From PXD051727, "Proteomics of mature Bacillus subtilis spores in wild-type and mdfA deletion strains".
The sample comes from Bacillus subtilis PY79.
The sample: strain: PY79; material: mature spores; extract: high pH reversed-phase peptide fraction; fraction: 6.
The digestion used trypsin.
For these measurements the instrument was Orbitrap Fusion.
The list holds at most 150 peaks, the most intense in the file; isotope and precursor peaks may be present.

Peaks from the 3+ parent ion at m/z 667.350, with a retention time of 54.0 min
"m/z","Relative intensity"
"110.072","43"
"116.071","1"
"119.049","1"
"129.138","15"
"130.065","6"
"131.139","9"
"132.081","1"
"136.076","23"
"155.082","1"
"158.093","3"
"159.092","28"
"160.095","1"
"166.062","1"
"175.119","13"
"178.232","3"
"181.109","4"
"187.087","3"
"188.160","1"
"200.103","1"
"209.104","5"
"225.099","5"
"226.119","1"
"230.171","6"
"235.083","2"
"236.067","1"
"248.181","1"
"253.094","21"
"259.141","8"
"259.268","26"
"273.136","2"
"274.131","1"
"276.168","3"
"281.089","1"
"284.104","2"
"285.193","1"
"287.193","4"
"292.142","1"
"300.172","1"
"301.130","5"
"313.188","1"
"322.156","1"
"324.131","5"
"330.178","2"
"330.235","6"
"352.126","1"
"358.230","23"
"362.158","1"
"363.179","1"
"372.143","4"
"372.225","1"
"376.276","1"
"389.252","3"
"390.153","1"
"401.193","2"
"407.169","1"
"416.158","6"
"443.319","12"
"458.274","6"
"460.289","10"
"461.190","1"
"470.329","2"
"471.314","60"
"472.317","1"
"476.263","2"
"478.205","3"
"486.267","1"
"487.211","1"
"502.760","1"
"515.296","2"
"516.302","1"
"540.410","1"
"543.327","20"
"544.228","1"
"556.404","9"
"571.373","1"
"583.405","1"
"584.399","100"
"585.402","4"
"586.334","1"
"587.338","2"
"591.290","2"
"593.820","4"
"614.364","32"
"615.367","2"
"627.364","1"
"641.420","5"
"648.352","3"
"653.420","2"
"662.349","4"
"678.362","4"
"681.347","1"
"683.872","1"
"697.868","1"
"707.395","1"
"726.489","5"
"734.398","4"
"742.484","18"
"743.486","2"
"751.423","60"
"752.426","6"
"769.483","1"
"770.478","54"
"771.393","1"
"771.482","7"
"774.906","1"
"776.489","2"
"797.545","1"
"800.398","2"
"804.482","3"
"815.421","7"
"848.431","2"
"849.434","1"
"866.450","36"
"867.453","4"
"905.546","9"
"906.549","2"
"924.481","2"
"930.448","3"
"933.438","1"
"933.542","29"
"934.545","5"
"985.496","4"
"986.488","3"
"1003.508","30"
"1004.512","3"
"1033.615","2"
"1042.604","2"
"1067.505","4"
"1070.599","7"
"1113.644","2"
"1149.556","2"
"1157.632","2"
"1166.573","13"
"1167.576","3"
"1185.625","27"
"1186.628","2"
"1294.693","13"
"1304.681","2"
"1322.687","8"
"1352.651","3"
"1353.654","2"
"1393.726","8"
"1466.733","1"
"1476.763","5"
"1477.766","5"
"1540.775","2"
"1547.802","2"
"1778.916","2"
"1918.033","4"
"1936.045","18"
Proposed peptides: {"[TMT6plex]-GAILWYHDHAM[Oxidation]ALTR": 0.99}
Mods: a TMT 6/10/11-plex tag on the N-terminus and oxidation on M11
Monoisotopic mass: 1999.0301 Da
Share of listed intensity explained: 82%
Cleavages seen: 14 of 14
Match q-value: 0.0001
Source protein: Laccase (cotA, P07788)
Protein positions: 147-161
Neutral mass: 1999.028 Da
Order not shown by the fragments: none
Peak labels:
m/z 584.399: b4
m/z 751.423: y7-CH4SO
m/z 471.314: b3
m/z 770.478: b5
m/z 110.072: imm. H
m/z 866.450: y8-CH4SO
m/z 614.364: y6-CH4SO
m/z 1003.508: y9-CH4SO
m/z 933.542: b6
m/z 159.092: imm. W
m/z 1185.625: b8
m/z 358.230: b2
m/z 136.076: imm. Y
m/z 253.094: int HD
m/z 543.327: y5-CH4SO
m/z 742.484: a5
m/z 129.138: reporter
m/z 175.119: y1
m/z 1166.573: y10-CH4SO
m/z 1294.693: a9
m/z 443.319: a3
m/z 460.289: y4
m/z 131.139: reporter
m/z 556.404: a4
m/z 905.546: a6
m/z 1322.687: b9
m/z 259.141: y2-NH3
m/z 1393.726: b10
m/z 815.421: y7
m/z 1070.599: b7
m/z 771.482: b5 isotope
m/z 330.235: a2
m/z 416.158: int YHD
m/z 752.426: y7-CH4SO isotope
m/z 230.171: intact tag
m/z 934.545: b6 isotope
m/z 1477.766: b11-CH4SO isotope
m/z 301.130: int YH
m/z 1476.763: b11-CH4SO
m/z 225.099: int HD-CO
m/z 209.104: int HA
m/z 324.131: int DHA
m/z 181.109: int HA-CO
m/z 287.193: b1
m/z 678.362: y6
m/z 1067.505: y9
m/z 867.453: y8-CH4SO isotope
m/z 585.402: b4 isotope
m/z 389.252: y3
m/z 1352.651: y11-CH4SO
m/z 1004.512: y9-CH4SO isotope
m/z 930.448: y8
m/z 276.168: y2
m/z 158.093: y1-NH3
m/z 1167.576: y10-CH4SO isotope
m/z 1157.632: a8
m/z 1547.802: b12-CH4SO
m/z 848.431: y14-H2O²⁺
m/z 273.136: int YH-CO
m/z 1353.654: y11-CH4SO isotope
m/z 906.549: a6 isotope
m/z 1304.681: b9-H2O
m/z 1186.628: b8 isotope
m/z 1042.604: a7
m/z 743.486: a5 isotope
m/z 615.367: y6-CH4SO isotope
m/z 372.225: y3-NH3
m/z 472.317: b3 isotope
m/z 461.190: int HDHA
m/z 300.172: int LW
m/z 390.153: int HDH
m/z 160.095: imm. W isotope
m/z 487.211: int WYH